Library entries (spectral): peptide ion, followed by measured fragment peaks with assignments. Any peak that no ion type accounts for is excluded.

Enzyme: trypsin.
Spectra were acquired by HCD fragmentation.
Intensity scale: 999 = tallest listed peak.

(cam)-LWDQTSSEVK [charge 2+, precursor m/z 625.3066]
101.071	55	immonium Q
102.055	19	immonium E
129.102	120	y1-H2O
130.086	47	y1-NH3
143.118	999	a1
147.113	79	y1
159.091	172	immonium W
244.092	24	int. DQ
246.181	67	y2
329.196	212	a2
462.259	32	y4
549.286	54	y5
650.335	63	y6
761.368	41	y7-NH3
778.392	64	y7
875.408	21	y8-H2O
893.420	241	y8
1079.499	138	y9
Posterior probability: 85%